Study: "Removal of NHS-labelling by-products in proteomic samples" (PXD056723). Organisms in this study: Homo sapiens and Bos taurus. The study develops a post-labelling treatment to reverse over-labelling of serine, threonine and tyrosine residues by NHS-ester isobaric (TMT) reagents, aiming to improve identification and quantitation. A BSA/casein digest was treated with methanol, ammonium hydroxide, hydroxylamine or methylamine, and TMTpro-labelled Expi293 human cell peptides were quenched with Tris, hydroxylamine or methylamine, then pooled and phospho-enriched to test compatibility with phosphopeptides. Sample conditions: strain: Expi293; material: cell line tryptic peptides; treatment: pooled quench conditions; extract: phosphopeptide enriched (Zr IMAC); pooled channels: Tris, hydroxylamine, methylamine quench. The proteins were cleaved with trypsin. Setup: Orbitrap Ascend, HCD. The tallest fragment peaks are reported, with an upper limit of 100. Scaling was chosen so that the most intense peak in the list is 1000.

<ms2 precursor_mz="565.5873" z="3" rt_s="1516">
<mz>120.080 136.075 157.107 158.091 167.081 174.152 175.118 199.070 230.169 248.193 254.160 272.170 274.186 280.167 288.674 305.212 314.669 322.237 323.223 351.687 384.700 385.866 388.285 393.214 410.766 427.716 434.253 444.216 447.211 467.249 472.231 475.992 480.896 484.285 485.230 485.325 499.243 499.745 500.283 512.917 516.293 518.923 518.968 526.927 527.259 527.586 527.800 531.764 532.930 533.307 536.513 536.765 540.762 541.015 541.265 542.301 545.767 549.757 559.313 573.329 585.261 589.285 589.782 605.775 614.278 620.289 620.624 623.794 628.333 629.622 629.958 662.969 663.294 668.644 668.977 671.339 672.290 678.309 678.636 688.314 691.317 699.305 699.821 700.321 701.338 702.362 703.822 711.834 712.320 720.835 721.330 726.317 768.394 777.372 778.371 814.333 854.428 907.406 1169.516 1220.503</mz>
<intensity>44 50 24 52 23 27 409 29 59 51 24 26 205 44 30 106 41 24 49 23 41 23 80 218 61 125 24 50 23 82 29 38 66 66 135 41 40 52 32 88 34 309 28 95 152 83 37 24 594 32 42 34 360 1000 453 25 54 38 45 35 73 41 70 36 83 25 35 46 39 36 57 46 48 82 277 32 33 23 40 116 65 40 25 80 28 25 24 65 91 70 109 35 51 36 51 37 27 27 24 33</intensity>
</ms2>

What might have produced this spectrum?
[+304.2071]-RDYDDMS[+79.9663]PRR
Estimated confidence: fairly confident, 95%
Other contenders: none

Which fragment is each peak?
175.118 (y1) | 288.674 (b2(2+)) | 854.428 (b4) | 427.716 (b4(2+)) | 485.230 (b5(2+)) | 157.107 (y1-H2O) | 158.091 (y1-NH3) | 628.333 (y5-H3PO4) | 314.669 (y5-H3PO4(2+)) | 559.313 (b2-NH3) | 1169.516 (b7-H3PO4) | 585.261 (b7-H3PO4(2+)) | 711.834 (b9-H3PO4(2+)) | 532.930 (precursor-H3PO4(3+)) | 136.075 (imm Y) | 305.212 (tag ion)

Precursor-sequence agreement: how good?
We calculate m/z 565.5929, so the error is -9.9 ppm.

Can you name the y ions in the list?
y1.

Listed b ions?
b2, b4 and b5.